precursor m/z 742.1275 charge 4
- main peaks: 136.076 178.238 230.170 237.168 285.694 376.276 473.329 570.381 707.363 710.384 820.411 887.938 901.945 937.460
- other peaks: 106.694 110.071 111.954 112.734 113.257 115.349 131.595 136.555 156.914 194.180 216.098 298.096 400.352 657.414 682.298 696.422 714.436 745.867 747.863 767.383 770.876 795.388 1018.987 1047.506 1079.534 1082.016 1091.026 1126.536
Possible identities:
* VGEVC(cam)HITC(cam)K(tmt)PEYAYGSAGSPPK(tmt) | confident
Theoretical neutral mass: 2964.4879 Da; Mass error: -2.4 ppm; Backbone bonds with an ion: 14 of 22; Organism: Felis catus
Fragment annotation:
m/z 376.28: y1
m/z 473.33: y2
m/z 237.17: y2^2
m/z 570.38: y3
m/z 285.69: y3^2
m/z 657.41: y4
m/z 714.44: y5
m/z 682.30: b6
m/z 795.39: b7
m/z 707.36: b10^2
m/z 820.41: b12^2
m/z 901.95: b13^2
m/z 937.46: b14^2
m/z 1018.99: b15^2
m/z 1047.51: b16^2
m/z 1091.03: b17^2
m/z 1126.54: b18^2
m/z 696.42: y5-18
m/z 1082.02: b17-18^2
m/z 767.38: a7
m/z 216.10: internal GSA
m/z 298.10: internal C(cam)H
m/z 110.07: imm. H
m/z 136.08: imm. Y
m/z 230.17: intact tag

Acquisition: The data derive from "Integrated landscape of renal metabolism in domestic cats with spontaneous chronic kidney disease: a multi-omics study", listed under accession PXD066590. The sample comes from Felis catus. Proteolysis was carried out with trypsin. Data were collected on Orbitrap Fusion Lumos.